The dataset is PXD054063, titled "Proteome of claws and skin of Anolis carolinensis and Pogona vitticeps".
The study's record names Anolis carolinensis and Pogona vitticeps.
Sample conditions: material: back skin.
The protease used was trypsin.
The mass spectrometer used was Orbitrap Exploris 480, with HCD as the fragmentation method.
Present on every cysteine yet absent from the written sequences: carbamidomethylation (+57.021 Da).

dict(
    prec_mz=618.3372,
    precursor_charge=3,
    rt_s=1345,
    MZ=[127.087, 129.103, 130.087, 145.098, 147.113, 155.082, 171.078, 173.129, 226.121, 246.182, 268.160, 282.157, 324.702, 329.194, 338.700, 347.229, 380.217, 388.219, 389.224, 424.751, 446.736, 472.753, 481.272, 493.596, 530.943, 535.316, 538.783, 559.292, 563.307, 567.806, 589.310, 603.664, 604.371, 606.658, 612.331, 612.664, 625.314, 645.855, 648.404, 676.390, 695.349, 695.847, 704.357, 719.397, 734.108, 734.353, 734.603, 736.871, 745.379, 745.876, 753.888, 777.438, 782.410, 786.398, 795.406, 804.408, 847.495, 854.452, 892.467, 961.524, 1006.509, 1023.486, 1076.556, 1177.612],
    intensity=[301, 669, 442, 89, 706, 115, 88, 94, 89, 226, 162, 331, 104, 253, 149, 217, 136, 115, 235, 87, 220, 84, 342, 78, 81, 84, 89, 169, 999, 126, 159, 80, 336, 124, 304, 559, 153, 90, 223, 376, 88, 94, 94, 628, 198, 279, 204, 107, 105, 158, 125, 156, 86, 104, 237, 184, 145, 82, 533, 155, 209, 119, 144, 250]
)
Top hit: TARPHITDNKDGTVTVK (high)
Modified residues: none | Precursor error: +5.1 ppm | Share of listed intensity explained: 80% | Backbone bonds with an ion: 12 of 16
Matched peaks:
129.103,y1-H2O
130.087,y1-NH3
145.098,a2
147.113,y1
155.082,b2-H2O
246.182,y2
282.157,b5(2+)
329.194,b3
338.700,b6(2+)
347.229,y3
380.217,b7-H2O(2+)
389.224,b7(2+)
446.736,b8(2+)
472.753,y9-NH3(2+)
481.272,y9(2+)
535.316,a5
538.783,y10(2+)
559.292,b10-NH3(2+)
563.307,b5
567.806,b10(2+)
589.310,y11(2+)
604.371,y6
612.331,precursor-H2O(3+)
612.664,precursor-NH3(3+)
625.314,b11(2+)
645.855,y12(2+)
676.390,b6
695.349,b13-H2O(2+)
695.847,b13-NH3(2+)
704.357,b13(2+)
719.397,y7
745.379,b14-NH3(2+)
745.876,b14-NH3(2+) iso1
753.888,b14(2+)
777.438,b7
795.406,b15-H2O(2+)
804.408,b15(2+)
847.495,y8
892.467,b8
961.524,y9
1006.509,b9
1076.556,y10
1177.612,y11